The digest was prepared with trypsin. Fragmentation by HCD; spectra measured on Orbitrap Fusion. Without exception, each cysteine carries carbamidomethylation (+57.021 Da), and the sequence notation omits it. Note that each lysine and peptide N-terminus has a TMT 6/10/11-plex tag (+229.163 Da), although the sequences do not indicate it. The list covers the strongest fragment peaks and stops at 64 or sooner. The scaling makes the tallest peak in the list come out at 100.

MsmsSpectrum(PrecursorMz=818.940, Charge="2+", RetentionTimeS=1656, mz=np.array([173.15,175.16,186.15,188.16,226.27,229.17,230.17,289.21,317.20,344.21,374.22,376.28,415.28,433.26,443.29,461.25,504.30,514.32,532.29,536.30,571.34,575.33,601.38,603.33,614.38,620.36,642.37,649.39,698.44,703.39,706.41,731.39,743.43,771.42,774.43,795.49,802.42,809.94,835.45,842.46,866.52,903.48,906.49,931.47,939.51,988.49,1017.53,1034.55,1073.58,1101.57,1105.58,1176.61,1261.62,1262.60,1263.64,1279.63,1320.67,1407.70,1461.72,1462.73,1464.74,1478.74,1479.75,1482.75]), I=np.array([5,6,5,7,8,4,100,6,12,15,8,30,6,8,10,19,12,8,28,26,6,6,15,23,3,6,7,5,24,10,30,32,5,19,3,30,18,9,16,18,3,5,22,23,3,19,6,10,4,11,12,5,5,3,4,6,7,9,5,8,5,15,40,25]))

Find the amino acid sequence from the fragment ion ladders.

Precursor m/z 818.940, charge 2+, neutral mass 1635.865 Da.

y ions read from the C-terminal end; the starting point is water plus a proton (19.018):
y1 376.28: +357.26 = K(+229.16)
y2 536.30: +160.02 = C(+57.02)
y3 649.39: +113.09 = L/I
y4 706.41: +57.02 = G
y5 835.45: +129.04 = E
y6 906.49: +71.04 = A
y7 1034.55: +128.06 = Q
y8 1105.58: +71.03 = A
y9 1176.61: +71.03 = A
y11 1320.67: +144.06 = a gap (could be G + S, in either order)
Spacing between the final y ion and MH+: 316.20 = S with the terminal +229.16

Here is the b series, read from the N-terminus and starting from a proton (1.007):
b1 317.20: +316.19 = S with the terminal +229.16
b2 374.22: +57.02 = G
b3 461.25: +87.03 = S
b4 532.29: +71.04 = A
b5 603.33: +71.04 = A
b6 731.39: +128.06 = Q
b7 802.42: +71.03 = A
b8 931.47: +129.05 = E
b9 988.49: +57.02 = G
b10 1101.57: +113.08 = L/I
Last b ion to whole peptide (MH+, less water): 517.29 = a gap (could be C(+57.02) + K(+229.16), in either order)

SGSAAQAEGLCK, calculated mass 1635.866 Da, is the peptide that was matched. These steps cannot tell L from I.

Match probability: 99%
What each peak is:
* 376.28 = y1
* 536.30 = y2
* 649.39 = y3
* 706.41 = y4
* 835.45 = y5
* 906.49 = y6
* 1034.55 = y7
* 1105.58 = y8
* 1176.61 = y9
* 1320.67 = y11
* 317.20 = b1
* 374.22 = b2
* 461.25 = b3
* 532.29 = b4
* 603.33 = b5
* 731.39 = b6
* 802.42 = b7
* 931.47 = b8
* 988.49 = b9
* 1101.57 = b10
* 1017.53 = y7-NH3
* 289.21 = a1
* 433.26 = a3
* 504.30 = a4
* 575.33 = a5
* 703.39 = a6
* 774.43 = a7
* 1073.58 = a10
* 809.94 = p-H2O 2+
* 230.17 = whole tag